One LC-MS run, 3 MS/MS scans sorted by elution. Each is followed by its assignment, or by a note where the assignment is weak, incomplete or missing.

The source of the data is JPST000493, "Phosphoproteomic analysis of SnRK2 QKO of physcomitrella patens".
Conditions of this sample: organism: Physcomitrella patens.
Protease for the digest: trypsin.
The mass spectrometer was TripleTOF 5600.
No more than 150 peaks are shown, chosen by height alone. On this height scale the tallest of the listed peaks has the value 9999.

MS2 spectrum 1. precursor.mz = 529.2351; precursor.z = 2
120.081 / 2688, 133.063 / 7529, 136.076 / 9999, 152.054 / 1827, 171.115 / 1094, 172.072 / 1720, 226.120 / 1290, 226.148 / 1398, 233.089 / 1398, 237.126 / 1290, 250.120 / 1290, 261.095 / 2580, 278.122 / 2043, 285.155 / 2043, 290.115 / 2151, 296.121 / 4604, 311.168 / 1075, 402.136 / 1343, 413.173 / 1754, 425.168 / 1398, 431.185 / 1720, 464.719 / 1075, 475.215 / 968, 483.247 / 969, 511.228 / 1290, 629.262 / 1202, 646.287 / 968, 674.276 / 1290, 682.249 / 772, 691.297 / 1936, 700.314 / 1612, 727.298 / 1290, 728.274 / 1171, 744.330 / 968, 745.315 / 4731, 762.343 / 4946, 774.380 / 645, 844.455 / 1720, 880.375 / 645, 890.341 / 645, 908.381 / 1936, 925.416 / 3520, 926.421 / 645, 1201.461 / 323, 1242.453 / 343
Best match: NGLENYAYN - very likely, 95%
Monoisotopic mass: 1056.4512 Da
Backbone bonds with an ion: 5 of 8
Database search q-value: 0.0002
Identified fragments:
y1	133.063
immonium Y	136.076
b2	172.072
b3	285.155
y2	296.121
b6-NH3	674.276
b6	691.297
b7-H2O	744.330
b7-NH3	745.315
b7	762.343
b8-NH3	908.381
b8	925.416
b8 iso1	926.421

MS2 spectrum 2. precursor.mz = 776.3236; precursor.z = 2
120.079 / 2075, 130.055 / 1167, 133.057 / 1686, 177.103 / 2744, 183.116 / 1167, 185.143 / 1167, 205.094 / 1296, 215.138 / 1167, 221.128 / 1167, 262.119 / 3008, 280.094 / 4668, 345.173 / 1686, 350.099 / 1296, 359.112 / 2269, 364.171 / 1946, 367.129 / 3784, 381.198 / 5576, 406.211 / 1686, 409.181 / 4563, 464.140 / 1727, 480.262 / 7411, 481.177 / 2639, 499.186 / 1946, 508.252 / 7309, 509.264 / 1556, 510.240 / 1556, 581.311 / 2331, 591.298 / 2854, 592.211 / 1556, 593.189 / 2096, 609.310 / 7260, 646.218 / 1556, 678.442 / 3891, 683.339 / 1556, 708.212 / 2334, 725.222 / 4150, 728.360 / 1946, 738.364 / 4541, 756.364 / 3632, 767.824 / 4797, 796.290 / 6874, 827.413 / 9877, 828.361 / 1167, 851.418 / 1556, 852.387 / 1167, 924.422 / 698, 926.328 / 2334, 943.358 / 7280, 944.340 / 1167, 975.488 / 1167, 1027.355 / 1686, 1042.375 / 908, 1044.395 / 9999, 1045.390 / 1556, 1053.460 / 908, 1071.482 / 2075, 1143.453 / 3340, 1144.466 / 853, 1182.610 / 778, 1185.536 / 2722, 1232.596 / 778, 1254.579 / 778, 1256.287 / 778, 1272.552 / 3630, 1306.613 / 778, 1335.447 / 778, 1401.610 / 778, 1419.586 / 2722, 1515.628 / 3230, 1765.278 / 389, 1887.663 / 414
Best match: GFGFVTFADENSM[+15.9949]N - near certain, 99%
Monoisotopic mass: 1550.6348 Da
Backbone bonds with an ion: 11 of 13
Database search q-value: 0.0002
Identified fragments:
immonium F	120.079
a2	177.103
b2	205.094
b3	262.119
y2	280.094
y3-NH3	350.099
y3	367.129
b4	409.181
y4-NH3	464.140
a5	480.262
y4	481.177
b5	508.252
a6	581.311
b6-H2O	591.298
y5-H2O	592.211
y5-NH3	593.189
b6	609.310
y6-NH3	708.212
b7-H2O	738.364
b7	756.364
p-NH3++	767.824
y7	796.290
b8	827.413
b9-H2O	924.422
y8-NH3	926.328
y8	943.358
y9-NH3	1027.355
y9	1044.395
y9 iso1	1045.390
b10-H2O	1053.460
b10	1071.482
y10	1143.453
y10 iso1	1144.466
b11	1185.536
b12	1272.552
b13	1419.586

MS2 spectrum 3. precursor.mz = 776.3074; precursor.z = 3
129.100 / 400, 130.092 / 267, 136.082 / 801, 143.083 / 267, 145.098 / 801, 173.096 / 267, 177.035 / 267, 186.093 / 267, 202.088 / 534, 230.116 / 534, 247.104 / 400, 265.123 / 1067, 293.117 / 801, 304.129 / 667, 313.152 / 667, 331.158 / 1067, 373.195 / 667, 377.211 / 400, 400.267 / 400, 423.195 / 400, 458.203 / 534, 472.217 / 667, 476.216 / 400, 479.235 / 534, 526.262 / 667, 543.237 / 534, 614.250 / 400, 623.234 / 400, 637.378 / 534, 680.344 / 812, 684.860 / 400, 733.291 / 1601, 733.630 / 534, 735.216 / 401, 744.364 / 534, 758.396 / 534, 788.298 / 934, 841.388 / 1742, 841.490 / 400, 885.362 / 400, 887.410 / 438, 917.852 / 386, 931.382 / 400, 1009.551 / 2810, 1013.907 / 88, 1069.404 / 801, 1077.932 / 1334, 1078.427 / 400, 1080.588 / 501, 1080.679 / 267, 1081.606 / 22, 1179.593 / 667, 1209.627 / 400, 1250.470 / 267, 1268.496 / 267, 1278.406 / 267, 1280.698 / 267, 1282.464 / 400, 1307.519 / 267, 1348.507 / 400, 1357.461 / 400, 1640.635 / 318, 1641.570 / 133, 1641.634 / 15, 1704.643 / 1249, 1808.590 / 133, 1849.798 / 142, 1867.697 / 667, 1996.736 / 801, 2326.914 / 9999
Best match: TAGTYEYYC[+305.0682]EPHQGAGM[+15.9949]K - toss-up, 40% / another sequence or form - toss-up, 60%
Identified fragments:
a2	145.098
b3	230.116
b4-H2O	313.152
b4	331.158
b5-H2O	476.216
y5	479.235
y7-CH4SO	680.344
y8	841.388
b8-H2O	931.382
y16-NH3++	1069.404
y16++	1077.932
y16++ iso1	1078.427
b9	1357.461
y12-CH4SO	1640.635
y12-CH4SO iso1	1641.634
y12	1704.643
y14	1996.736